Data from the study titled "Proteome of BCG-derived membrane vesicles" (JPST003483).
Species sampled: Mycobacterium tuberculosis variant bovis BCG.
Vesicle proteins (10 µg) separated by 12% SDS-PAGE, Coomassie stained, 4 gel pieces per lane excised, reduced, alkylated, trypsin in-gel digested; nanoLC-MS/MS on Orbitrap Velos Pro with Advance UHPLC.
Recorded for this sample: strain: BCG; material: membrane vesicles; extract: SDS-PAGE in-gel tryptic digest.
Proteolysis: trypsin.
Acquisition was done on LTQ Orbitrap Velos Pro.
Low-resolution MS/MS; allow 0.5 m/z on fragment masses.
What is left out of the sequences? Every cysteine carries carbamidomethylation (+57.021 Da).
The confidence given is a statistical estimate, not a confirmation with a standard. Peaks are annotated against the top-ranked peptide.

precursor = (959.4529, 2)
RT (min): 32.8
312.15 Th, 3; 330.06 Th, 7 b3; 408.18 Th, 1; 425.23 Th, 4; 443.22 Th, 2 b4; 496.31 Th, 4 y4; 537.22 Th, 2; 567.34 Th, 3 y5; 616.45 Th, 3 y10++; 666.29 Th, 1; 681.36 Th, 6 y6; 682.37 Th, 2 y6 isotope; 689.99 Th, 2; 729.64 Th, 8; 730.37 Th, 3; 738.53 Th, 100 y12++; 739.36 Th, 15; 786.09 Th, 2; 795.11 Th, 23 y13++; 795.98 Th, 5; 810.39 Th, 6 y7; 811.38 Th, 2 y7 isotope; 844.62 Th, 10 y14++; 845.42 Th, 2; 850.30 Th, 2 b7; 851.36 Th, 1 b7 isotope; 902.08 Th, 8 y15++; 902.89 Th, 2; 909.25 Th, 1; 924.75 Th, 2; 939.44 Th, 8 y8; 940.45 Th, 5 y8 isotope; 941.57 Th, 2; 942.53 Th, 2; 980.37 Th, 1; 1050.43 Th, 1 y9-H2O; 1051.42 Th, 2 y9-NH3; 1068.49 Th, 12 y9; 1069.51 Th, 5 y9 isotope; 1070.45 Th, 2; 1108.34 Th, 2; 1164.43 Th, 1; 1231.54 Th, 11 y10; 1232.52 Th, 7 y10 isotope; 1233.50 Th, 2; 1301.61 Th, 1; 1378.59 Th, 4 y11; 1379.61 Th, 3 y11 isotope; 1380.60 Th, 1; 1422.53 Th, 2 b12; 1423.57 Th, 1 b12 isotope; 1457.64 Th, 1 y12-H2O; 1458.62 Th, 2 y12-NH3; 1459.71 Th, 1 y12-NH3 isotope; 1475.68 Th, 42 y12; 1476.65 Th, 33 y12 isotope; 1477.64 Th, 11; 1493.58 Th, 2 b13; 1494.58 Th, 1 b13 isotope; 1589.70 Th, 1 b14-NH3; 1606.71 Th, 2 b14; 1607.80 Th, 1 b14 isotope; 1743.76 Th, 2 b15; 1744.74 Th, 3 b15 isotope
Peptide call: DDVLPFYEEENAAIHR (confidence 0.99)
Molecular formula: C85H124N22O29
Monoisotopic mass: 1916.8905 Da
Share of listed intensity explained: 81%
Bonds covered: 15 of 15
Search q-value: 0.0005
Source protein: Uncharacterized HTH-type transcriptional regulator Rv0043c (Rv0043c, P9WMG9)
Residues: 169-184
Observed mass: 1916.891 Da
Order taken from the database: none